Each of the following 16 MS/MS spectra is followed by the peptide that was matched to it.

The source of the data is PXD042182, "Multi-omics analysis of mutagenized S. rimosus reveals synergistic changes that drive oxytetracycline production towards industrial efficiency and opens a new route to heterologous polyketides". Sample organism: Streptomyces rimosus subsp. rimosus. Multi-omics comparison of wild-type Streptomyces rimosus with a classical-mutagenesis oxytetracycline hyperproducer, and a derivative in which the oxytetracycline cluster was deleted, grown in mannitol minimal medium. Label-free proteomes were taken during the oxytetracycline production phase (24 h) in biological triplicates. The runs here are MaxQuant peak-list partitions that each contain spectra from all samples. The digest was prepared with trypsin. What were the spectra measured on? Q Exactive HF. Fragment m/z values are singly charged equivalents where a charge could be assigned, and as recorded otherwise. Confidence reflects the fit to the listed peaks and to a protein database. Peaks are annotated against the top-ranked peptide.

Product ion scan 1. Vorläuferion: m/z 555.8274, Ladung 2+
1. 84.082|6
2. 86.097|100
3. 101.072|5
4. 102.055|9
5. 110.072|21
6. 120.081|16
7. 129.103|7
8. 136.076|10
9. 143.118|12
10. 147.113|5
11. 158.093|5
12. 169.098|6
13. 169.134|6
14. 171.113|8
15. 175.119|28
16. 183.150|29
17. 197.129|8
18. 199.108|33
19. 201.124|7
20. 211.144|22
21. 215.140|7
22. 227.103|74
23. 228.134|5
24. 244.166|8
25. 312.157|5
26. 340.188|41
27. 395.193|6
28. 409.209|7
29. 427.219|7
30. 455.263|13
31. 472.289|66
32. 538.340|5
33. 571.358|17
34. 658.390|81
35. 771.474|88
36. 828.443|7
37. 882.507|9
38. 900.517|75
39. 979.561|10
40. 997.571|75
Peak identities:
175.119,y1 +R
472.289,y4 +PSL
571.358,y5 +V
658.390,y6 +S
771.474,y7 +L
900.517,y8 +E
997.571,y9 +P
211.144,b2 +LP
340.188,b3 +E
158.093,y1-17
455.263,y4-17
882.507,y8-18
979.561,y9-18
183.150,a2
169.134,VP-28 internal
197.129,VP internal
199.108,PE-28 internal
201.124,LS internal
227.103,PE internal
427.219,PELS internal
86.097,imm. L/I
102.055,imm. E
Candidate: LPELSVPSLR [firm, 99%]
Measured neutral mass: 1109.640 Da

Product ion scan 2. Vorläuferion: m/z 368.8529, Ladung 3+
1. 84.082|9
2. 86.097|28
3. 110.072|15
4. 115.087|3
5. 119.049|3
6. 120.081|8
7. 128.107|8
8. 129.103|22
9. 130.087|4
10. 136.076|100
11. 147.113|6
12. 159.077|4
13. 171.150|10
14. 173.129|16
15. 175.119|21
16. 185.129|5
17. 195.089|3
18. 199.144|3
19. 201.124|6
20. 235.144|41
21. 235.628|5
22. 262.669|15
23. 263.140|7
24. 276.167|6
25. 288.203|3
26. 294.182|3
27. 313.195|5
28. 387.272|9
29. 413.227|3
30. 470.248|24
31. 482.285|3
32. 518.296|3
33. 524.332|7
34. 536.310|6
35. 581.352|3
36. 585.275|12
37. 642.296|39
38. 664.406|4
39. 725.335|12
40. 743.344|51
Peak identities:
175.119,y1 +R
276.167,y2 +T
413.227,y3 +H
470.248,y4 +G
235.628,y4^2
585.275,y5 +D
642.296,y6 +G
743.344,y7 +T
263.140,b2 +YV
725.335,y7-18
235.144,a2
159.077,TG internal
171.150,VV-28 internal
173.129,VT-28 internal
195.089,GH internal
199.144,VV internal
201.124,VT internal
110.072,imm. H
136.076,imm. Y
Candidate: YVVTGDGHTR [firm, 99%]
Measured neutral mass: 1103.537 Da

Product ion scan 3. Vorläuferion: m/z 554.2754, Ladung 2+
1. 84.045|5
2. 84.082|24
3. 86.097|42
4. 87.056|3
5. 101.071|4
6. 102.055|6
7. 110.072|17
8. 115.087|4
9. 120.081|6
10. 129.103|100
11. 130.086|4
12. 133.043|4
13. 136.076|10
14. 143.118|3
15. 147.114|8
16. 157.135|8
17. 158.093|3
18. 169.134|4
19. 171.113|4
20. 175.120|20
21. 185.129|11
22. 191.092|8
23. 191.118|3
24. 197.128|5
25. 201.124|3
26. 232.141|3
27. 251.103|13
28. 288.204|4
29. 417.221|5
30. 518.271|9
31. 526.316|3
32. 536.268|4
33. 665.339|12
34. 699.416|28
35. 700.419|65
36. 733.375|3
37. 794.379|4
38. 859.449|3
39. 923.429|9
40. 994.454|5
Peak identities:
175.120,y1 +R
232.141,y2 +G
417.221,y4 +GQ
518.271,y5 +T
665.339,y6 +F
794.379,y7 +E
923.429,y8 +E
994.454,y9 +A
185.129,b2 +IA
158.093,y1-17
157.135,a2
84.045,imm. E-18
86.097,imm. L/I
101.071,imm. Q
102.055,imm. E
120.081,imm. F
Candidate: IAEEFTGQGR [firm, 99%]
Measured neutral mass: 1106.536 Da

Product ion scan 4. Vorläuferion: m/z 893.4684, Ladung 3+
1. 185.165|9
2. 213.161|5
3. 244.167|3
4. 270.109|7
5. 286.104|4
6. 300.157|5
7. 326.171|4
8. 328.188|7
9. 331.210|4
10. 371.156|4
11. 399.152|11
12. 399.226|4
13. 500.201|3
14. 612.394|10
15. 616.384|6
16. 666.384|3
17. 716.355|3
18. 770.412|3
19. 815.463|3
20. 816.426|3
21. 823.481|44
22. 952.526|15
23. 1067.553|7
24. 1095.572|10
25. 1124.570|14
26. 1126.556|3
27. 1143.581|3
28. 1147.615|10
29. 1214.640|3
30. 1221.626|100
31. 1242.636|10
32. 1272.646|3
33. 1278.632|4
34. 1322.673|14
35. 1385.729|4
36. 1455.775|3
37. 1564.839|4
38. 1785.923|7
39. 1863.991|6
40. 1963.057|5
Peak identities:
331.210,y3 +GVR
823.481,y8
952.526,y9 +E
1067.553,y10 +D
1124.570,y11 +G
1221.626,y12 +P
1322.673,y13 +T
213.161,b2 +VL
328.188,b3 +D
399.226,b4 +A
770.412,b8
1095.572,b11 +PLD
1242.636,b12 +F
185.165,a2
1214.640,a12
270.109,PGD internal
300.157,LDA internal
326.171,PLD internal
371.156,TPGD internal
399.152,PGDE internal
Candidate: VLDAGADKPLDFLTPGDEPNPALGVR with an M+1 precursor [good, 90%]
Measured neutral mass: 2677.383 Da (M+1 peak)

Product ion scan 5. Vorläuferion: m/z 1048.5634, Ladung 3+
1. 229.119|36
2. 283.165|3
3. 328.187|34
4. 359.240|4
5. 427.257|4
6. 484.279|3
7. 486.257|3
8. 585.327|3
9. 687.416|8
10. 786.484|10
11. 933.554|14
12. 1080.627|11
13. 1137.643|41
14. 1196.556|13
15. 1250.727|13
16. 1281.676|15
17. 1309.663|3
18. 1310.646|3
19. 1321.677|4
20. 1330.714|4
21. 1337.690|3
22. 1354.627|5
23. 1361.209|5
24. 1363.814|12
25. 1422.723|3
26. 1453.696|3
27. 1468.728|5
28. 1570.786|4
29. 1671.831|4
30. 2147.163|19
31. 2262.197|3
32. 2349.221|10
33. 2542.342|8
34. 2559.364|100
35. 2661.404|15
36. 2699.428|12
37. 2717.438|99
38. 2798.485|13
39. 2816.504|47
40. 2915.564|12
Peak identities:
359.240,y3 +ALR
687.416,y6 +NTL
786.484,y7 +V
933.554,y8 +F
1080.627,y9 +F
1137.643,y10 +G
1250.727,y11 +L
1363.814,y12 +L
2147.163,y19
2262.197,y20 +D
2349.221,y21 +S
2559.364,y23 +PI
1330.714,y24^2 +T
2717.438,y25 +G
2816.504,y26 +V
2915.564,y27 +V
229.119,b2 +DI
328.187,b3 +V
427.257,b4 +V
484.279,b5 +G
585.327,b6 +T
2542.342,y23-17
2699.428,y25-18
2798.485,y26-18
Candidate: DIVVGTPISDRPQGTEDLLGFFVNTLALR [firm, 98%]
Measured neutral mass: 3142.668 Da

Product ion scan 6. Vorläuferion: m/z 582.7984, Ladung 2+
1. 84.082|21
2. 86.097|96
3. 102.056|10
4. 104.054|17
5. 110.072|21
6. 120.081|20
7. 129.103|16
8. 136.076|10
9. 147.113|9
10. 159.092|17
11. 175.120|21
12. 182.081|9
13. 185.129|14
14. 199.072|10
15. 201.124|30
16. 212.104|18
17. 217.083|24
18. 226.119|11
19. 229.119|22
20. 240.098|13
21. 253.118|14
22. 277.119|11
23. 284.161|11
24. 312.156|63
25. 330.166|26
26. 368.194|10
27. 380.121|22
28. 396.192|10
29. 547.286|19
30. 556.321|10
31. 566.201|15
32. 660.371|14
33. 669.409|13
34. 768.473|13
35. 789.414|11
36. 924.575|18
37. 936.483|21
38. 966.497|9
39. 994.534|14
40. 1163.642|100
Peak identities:
147.113,y1 +K
547.286,y5
660.371,y6 +I
789.414,y7 +E
936.483,y8 +F
229.119,b2 +VE
129.103,y1-18
201.124,a2
312.156,EIS-18 internal
330.166,EIS internal
84.082,imm. K-17
86.097,imm. L/I
102.056,imm. E
120.081,imm. F
Candidate: VEFEISQGQK [firm, 99%]
Measured neutral mass: 1163.582 Da

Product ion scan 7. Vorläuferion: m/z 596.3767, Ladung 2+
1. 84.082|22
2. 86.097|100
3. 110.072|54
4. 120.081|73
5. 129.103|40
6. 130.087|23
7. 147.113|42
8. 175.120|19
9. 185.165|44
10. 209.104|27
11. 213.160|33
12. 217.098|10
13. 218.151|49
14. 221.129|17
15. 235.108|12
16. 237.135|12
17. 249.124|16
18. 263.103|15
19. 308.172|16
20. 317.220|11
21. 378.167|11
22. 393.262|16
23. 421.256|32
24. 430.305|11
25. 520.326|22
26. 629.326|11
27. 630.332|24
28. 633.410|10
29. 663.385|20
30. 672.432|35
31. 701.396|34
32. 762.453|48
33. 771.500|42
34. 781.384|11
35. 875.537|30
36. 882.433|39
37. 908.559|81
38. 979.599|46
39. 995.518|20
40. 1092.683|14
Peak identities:
147.113,y1 +K
218.151,y2 +A
317.220,y3 +V
430.305,y4 +L
672.432,y6 +IE
771.500,y7 +V
908.559,y8 +H
979.599,y9 +A
1092.683,y10 +L
213.160,b2 +VL
421.256,b4 +AH
520.326,b5 +V
633.410,b6 +I
762.453,b7 +E
875.537,b8 +L
129.103,y1-18
130.087,y1-17
185.165,a2
393.262,a4
209.104,AH internal
237.135,HV internal
308.172,AHV internal
84.082,imm. K-17
86.097,imm. L/I
110.072,imm. H
Candidate: VLAHVIELVAK [firm, 99%]
Measured neutral mass: 1190.739 Da

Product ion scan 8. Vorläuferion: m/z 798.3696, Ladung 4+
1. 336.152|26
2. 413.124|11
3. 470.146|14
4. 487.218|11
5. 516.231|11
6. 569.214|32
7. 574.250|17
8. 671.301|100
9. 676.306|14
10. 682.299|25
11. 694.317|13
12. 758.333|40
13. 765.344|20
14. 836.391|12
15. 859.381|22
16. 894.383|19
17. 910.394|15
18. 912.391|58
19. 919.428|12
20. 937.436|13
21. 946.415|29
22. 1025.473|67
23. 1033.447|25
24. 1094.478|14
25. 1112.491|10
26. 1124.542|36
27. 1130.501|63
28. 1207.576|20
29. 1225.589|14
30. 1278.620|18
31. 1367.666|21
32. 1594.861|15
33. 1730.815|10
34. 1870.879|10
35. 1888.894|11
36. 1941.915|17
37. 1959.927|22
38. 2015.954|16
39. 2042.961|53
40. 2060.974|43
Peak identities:
487.218,y4
574.250,y5 +S
671.301,y6 +P
336.152,y6^2
758.333,y7 +S
859.381,y8 +T
946.415,y9 +S
1033.447,y10 +S
1130.501,y11 +P
413.124,b3 +DC[Carbamidomethyl]H
470.146,b4 +G
569.214,b5 +V
682.299,b6 +L
912.391,b8 +TE
1025.473,b9 +L
1124.542,b10 +V
1225.589,b11 +T
1367.666,b13 +AA
1730.815,b16 +PHE
1888.894,b18 +GT
1959.927,b19 +A
2060.974,b20 +T
1112.491,y11-18
894.383,b8-18
1207.576,b11-18
1278.620,b12-18
1870.879,b18-18
1941.915,b19-18
2042.961,b20-18
516.231,PSTTE internal
Candidate: DC[Carbamidomethyl]HGVLTELVTAAPHEGTATPSSTSPSTTEH [firm, 99%]
Measured neutral mass: 3189.449 Da

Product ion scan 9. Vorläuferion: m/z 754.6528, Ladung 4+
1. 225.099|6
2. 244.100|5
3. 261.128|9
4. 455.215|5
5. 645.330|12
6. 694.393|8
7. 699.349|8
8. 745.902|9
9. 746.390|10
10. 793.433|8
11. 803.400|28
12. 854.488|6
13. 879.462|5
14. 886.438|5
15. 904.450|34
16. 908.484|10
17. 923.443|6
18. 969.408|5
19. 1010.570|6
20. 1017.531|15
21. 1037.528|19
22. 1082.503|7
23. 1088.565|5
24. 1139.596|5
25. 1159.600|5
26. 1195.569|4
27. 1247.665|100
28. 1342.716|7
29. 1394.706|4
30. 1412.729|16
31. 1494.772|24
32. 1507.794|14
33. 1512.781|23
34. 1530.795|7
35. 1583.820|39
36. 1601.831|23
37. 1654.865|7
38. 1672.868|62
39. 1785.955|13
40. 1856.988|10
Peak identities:
645.330,y6
803.400,y8 +GT
904.450,y9 +T
1017.531,y10 +I
1088.565,y11 +A
1159.600,y12 +A
225.099,b2 +SH
694.393,b7
1342.716,b13
1530.795,b15 +ST
1601.831,b16 +A
1672.868,b17 +A
1785.955,b18 +I
1856.988,b19 +A
886.438,y9-18
1512.781,b15-18
1583.820,b16-18
1654.865,b17-18
1412.729,b30-17^2
Candidate: SHVTVLGHPLTAESTAAIAAAITGTGANIDR [good, 90%]
Measured neutral mass: 3014.582 Da

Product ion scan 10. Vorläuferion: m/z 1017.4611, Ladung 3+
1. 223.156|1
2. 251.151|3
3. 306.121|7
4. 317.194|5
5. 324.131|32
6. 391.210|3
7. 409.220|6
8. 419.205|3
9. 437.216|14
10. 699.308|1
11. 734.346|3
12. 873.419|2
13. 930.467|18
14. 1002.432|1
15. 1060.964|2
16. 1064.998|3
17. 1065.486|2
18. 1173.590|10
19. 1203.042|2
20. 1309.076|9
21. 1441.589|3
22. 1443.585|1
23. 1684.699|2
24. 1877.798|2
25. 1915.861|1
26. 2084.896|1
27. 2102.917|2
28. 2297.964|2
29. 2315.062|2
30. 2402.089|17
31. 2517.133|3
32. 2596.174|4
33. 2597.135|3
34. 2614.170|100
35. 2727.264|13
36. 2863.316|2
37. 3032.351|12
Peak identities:
317.194,y3 +AAR
734.346,y8
930.467,y10 +PV
1173.590,y13 +GSV
1915.861,y20
1064.998,y22^2 +GR
2315.062,y24 +GE
2402.089,y25 +S
2517.133,y26 +D
2614.170,y27 +P
2727.264,y28 +L
324.131,b3 +EGH
437.216,b4 +L
1877.798,b18
1060.964,b21^2 +GSV
2596.174,y27-18
2597.135,y27-17
306.121,b3-18
419.205,b4-18
1002.432,b20-18^2
2102.917,b21-18
409.220,a4
223.156,HL-28 internal
251.151,HL internal
Candidate: EGHLPDSGEGRPGQSEEDGSVPVSSGADAAR [good, 90%]
Measured neutral mass: 3049.361 Da

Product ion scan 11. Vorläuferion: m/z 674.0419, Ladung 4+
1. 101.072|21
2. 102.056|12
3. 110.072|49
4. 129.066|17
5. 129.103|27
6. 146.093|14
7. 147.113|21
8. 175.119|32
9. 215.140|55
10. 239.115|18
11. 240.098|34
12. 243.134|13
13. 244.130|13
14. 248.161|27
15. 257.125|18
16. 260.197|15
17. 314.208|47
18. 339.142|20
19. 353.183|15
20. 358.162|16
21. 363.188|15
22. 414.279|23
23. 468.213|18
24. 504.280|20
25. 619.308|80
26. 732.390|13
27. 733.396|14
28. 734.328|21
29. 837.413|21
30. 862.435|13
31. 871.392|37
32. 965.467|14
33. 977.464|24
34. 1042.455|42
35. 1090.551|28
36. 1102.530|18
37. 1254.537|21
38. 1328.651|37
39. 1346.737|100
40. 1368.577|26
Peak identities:
175.119,y1 +R
504.280,y4 +TVE
619.308,y5 +D
734.328,y6 +D
871.392,y7 +H
1042.455,y9 +GN
1254.537,y11 +PD
1368.577,y13 +GG
243.134,b2 +LE
244.130,y4-17^2
215.140,a2
102.056,imm. E
110.072,imm. H
Candidate: LEGDGHPYGNVADGGPDGNHDDTVER [good, 90%]
Measured neutral mass: 2692.138 Da

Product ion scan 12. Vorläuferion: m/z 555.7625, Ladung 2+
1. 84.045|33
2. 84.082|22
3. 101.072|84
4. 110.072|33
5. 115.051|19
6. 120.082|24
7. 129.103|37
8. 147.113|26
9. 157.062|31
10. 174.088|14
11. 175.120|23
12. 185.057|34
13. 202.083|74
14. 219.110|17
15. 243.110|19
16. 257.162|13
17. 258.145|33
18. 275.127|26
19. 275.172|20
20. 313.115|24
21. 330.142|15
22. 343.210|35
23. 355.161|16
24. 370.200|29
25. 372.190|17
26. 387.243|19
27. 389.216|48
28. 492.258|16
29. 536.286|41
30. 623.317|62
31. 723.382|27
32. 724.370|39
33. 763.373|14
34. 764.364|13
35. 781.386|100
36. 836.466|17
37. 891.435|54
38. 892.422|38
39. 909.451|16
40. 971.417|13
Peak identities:
147.113,y1 +K
275.172,y2 +Q
389.216,y3 +N
536.286,y4 +F
623.317,y5 +S
724.370,y6 +T
781.386,y7 +G
909.451,y8 +Q
202.083,b2 +SN
330.142,b3 +Q
129.103,y1-18
257.162,y2-18
258.145,y2-17
372.190,y3-17
763.373,y7-18
764.364,y7-17
891.435,y8-18
892.422,y8-17
185.057,b2-17
313.115,b3-17
174.088,a2
243.110,NQ internal
84.045,imm. Q-17
84.082,imm. K-17
101.072,imm. Q
120.082,imm. F
Candidate: SNQGTSFNQK [firm, 99%]
Measured neutral mass: 1109.510 Da

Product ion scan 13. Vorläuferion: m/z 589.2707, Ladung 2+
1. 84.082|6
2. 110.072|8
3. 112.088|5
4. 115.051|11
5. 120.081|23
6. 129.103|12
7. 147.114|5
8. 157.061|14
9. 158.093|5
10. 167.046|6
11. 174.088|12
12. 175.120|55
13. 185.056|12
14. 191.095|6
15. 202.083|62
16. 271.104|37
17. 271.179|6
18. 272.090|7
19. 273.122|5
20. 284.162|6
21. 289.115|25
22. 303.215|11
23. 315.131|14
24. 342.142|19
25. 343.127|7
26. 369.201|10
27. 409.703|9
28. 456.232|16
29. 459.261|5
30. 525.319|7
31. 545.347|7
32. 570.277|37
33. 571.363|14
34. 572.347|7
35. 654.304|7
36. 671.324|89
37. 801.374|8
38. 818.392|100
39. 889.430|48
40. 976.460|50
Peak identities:
175.120,y1 +R
369.201,y3 +GH
456.232,y4 +S
570.277,y5 +N
671.324,y6 +T
818.392,y7 +F
409.703,y7^2
889.430,y8 +A
976.460,y9 +S
202.083,b2 +SN
289.115,b3 +S
158.093,y1-17
654.304,y6-17
801.374,y7-17
185.056,b2-17
271.104,b3-18
272.090,b3-17
342.142,b4-18
343.127,b4-17
174.088,a2
273.122,NSA internal
110.072,imm. H
112.088,imm. R-17
120.081,imm. F
Candidate: SNSAFTNSGHR [firm, 99%]
Measured neutral mass: 1176.527 Da

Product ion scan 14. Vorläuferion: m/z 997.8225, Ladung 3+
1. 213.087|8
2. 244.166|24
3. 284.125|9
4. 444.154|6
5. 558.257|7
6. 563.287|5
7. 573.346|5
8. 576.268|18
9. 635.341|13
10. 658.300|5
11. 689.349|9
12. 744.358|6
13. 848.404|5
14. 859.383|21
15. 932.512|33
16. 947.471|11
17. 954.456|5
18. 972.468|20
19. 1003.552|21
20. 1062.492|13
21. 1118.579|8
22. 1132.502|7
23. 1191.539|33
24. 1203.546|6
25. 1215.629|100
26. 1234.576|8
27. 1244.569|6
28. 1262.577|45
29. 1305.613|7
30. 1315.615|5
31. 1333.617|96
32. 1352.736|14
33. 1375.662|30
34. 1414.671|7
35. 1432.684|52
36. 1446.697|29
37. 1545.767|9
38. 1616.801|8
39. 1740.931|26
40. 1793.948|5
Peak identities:
244.166,y2 +PK
635.341,y5 +YDI
932.512,y8 +PSI
1003.552,y9 +A
1118.579,y10 +D
1215.629,y11 +P
1375.662,y12 +C[Carbamidomethyl]
1446.697,y13 +A
573.346,b5
848.404,b7 +C[Carbamidomethyl]D
947.471,b8 +V
1062.492,b9 +D
1191.539,b10 +E
1262.577,b11 +A
1333.617,b12 +A
1432.684,b13 +V
1545.767,b14 +I
1616.801,b15 +A
1244.569,b11-18
1315.615,b12-18
658.300,b12-18^2
1414.671,b13-18
1234.576,a11
1305.613,a12
213.087,PD internal
284.125,PDA internal
444.154,AC[Carbamidomethyl]PD internal
576.268,PSIYD internal
689.349,PSIYDI internal
Candidate: KISLMC[Carbamidomethyl]DVDEAAVIAC[Carbamidomethyl]PDAPSIYDIPK [firm, 99%]
Measured neutral mass: 2990.446 Da

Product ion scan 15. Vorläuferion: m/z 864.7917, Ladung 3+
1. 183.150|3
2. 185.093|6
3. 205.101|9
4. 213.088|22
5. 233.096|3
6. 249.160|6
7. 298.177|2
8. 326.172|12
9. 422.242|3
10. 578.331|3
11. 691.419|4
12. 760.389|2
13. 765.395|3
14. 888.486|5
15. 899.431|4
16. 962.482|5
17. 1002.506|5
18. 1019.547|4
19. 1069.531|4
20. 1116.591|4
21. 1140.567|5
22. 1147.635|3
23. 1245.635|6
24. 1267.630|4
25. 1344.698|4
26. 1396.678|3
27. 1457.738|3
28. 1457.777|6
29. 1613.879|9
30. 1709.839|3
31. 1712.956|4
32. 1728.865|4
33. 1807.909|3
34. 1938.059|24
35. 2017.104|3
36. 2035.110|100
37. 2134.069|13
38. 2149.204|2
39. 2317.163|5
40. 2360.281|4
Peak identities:
760.389,y7
888.486,y8 +K
1116.591,y10 +LD
1245.635,y11 +E
1344.698,y12 +V
1457.777,y13 +L
1613.879,y15 +GV
1712.956,y16 +V
1938.059,y18 +PQ
2035.110,y19 +P
2360.281,y22 +PDL
233.096,b2 +TM
2017.104,y19-18
205.101,a2
185.093,PD-28 internal
213.088,PD internal
326.172,PDL internal
422.242,PPQV internal
578.331,PPQVGV internal
Candidate: TMPDLPPQVGVLVELDKENAEVAK [good, 90%]
Measured neutral mass: 2591.353 Da

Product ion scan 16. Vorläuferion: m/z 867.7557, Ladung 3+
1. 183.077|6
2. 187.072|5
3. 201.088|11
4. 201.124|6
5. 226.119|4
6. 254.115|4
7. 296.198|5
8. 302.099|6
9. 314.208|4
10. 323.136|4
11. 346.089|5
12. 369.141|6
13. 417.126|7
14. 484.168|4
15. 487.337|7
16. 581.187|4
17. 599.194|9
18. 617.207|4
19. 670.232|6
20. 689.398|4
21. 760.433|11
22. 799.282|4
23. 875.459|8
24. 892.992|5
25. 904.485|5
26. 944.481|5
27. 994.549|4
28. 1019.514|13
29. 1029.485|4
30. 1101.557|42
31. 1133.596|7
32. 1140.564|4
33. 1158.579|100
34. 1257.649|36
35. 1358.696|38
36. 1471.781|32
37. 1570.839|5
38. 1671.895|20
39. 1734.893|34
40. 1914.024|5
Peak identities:
487.337,y4
689.398,y6 +SD
760.433,y7 +A
875.459,y8 +D
1101.557,y10 +PE
1158.579,y11 +G
1257.649,y12 +V
1358.696,y13 +T
1471.781,y14 +L
1570.839,y15 +V
1671.895,y16 +T
892.992,y17^2 +I
1914.024,y18 +E
201.088,b2 +EA
617.207,b6
1140.564,y11-18
183.077,b2-18
254.115,b3-18
369.141,b4-18
484.168,b5-18
599.194,b6-18
670.232,b7-18
799.282,b8-18
187.072,AD internal
201.124,TV internal
296.198,ITV-18 internal
302.099,ADD internal
314.208,ITV internal
346.089,DDD internal
417.126,ADDD internal
Candidate: EAADDDAEITVLTVGPEDASDALRK [firm, 99%]
Measured neutral mass: 2600.245 Da